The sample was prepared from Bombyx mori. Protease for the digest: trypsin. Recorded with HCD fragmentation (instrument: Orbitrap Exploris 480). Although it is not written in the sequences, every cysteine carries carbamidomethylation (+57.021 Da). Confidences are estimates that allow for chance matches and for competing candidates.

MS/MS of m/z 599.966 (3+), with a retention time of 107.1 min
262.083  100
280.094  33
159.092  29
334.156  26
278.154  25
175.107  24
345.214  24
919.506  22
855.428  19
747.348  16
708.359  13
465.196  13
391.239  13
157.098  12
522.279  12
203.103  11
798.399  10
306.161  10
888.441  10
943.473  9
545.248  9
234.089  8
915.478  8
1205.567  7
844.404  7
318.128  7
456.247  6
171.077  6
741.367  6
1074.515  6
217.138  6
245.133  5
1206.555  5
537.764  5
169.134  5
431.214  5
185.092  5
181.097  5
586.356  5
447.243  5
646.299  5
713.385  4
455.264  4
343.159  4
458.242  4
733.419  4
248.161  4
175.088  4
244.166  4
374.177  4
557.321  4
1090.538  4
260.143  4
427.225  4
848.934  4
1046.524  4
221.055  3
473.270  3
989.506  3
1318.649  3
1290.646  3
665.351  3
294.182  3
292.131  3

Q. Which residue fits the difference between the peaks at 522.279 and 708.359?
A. That is a gap of 186.080, so it matches tryptophan (W) (residue mass 186.079).

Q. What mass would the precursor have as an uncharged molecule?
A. That works out to 1796.876 Da: (m/z − 1.00728) × 3.

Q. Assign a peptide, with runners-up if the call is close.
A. TTCLRDPVFWMIMK
Est. probability: 0.99

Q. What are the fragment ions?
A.
ion	m/z
imm W	159.092
a_2	175.107
b_2-H2O	185.092
b_2	203.103
y_2-H2O	260.143
y_2	278.154
b_6 2+	374.177
y_3	391.239
int. WMI	431.214
int. FWM	465.196
y_4	522.279
int. CLRD	545.248
y_5	708.359
b_6	747.348
y_12 2+	798.399
b_7	844.404
y_6	855.428
a_8	915.478
b_8	943.473
b_9	1090.538

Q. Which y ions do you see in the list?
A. y2, y3, y4, y5, y6 and y12.

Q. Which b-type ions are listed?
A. b2, b6, b7, b8 and b9.